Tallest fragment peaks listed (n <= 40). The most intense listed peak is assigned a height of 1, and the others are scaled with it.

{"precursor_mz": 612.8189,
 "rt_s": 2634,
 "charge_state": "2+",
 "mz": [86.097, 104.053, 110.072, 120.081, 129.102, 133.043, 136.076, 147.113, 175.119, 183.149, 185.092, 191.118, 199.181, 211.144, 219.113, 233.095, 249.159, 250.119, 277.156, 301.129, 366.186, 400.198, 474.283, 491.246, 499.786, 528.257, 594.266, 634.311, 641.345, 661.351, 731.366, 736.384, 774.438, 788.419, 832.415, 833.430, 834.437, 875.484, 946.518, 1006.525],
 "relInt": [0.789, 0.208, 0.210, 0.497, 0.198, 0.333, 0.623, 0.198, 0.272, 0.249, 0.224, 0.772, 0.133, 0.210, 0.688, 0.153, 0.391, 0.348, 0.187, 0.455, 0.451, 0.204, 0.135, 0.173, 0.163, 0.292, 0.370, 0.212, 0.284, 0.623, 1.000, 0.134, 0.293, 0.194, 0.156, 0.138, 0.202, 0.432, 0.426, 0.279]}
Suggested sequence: AFMTLGLSEQK (confidence 99%)
Mods: none
Elemental formula: C54H89N13O17S
Theoretical neutral mass: 1223.6220 Da
Error: +1.0 ppm
Share of listed intensity explained: 39%
Bonds covered: 6 of 10
Precursor neutral mass: 1223.623 Da
What each peak is: y1 (147.113); y4 (491.246); y6 (661.351); y7 (774.438); y8 (875.484); y9 (1006.525); b2 (219.113); y1-H2O (129.102); a2 (191.118); L/I immonium (86.097); M immonium (104.053); F immonium (120.081)
Probable co-eluting peptide: YHVQIC[+57.0215]TTTPC[+57.0215]WLR (3+, m/z 612.30): y1 (175.119); b2 (301.129); b3 (400.198); y3 (474.283); b4 (528.257); y4 (634.311); b5 (641.345); y5 (731.366); y6 (832.415)

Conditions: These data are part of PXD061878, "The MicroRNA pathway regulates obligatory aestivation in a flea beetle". The biological material was derived from Psylliodes chrysocephalus. Sample details: material: whole body, adult females (pool of 4). Protein cleavage by trypsin. Peptides were fragmented with HCD and the spectra were recorded on Q Exactive.